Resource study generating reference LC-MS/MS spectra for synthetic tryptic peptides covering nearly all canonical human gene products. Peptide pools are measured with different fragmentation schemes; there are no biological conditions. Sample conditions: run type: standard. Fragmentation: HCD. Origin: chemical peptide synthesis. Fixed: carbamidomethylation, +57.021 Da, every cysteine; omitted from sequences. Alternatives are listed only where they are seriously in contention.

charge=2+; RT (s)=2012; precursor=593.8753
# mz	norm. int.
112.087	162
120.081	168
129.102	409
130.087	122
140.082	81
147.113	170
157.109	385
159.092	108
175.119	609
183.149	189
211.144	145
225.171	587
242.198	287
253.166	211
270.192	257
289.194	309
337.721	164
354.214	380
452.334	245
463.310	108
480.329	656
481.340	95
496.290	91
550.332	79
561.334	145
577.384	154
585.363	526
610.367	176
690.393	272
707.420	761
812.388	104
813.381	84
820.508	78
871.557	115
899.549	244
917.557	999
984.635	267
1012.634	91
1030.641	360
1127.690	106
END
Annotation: 175.12 is y1 +R; 610.37 is y5; 707.42 is y6 +P; 354.21 is y6²⁺; 820.51 is y7 +L; 917.56 is y8 +P; 1030.64 is y9 +L; 270.19 is b2 +RL; 480.33 is b4 +PL; 577.38 is b5 +P; 289.19 is b5²⁺; 337.72 is b6²⁺ +P; 899.55 is b8 +PQ; 1012.63 is b9 +I; 157.11 is y1-H2O; 496.29 is y4-NH3; 690.39 is y6-NH3; 253.17 is b2-NH3; 242.20 is a2; 452.33 is a4; 871.56 is a8; 984.64 is a9; 585.36 is precursor-NH3²⁺; 183.15 is int. LP-CO; 211.14 is int. LP; 112.09 is immonium R-NH3
Candidates: {"RLPLPPPQIR": "very strong, 99%"}
PTMs: none; Elemental formula: C55H95N17O12; Theoretical neutral mass: 1185.7346 Da; Matched intensity: 77%; Bonds covered: 8 of 9; Order not shown by the fragments: P7-Q8